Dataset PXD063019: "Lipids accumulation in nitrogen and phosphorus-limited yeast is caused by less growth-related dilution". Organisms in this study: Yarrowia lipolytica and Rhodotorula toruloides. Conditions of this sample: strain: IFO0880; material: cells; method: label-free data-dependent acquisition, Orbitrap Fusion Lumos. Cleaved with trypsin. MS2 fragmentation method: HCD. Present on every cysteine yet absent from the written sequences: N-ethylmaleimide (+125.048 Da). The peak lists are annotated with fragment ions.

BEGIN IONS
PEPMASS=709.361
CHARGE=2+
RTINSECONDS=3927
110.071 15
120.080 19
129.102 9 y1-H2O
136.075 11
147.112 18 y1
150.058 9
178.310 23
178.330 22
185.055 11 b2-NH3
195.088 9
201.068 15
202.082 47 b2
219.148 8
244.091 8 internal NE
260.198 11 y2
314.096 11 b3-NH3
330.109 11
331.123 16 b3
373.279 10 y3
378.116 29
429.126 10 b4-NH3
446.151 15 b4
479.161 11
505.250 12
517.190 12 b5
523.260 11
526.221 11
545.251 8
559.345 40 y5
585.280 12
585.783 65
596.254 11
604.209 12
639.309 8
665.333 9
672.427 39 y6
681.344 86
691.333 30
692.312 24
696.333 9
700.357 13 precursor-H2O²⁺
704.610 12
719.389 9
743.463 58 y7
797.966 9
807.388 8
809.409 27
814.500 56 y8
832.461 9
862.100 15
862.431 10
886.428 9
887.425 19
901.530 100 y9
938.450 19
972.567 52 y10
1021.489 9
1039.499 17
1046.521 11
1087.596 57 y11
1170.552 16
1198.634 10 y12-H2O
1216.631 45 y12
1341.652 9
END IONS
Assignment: SNEDASAAIGELIK (99%)
Modified residues: none
Monoisotopic mass: 1416.7096 Da
Matched intensity: 48%
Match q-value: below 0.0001
Protein's organism: Rhodotorula toruloides
Measured neutral mass: 1416.707 Da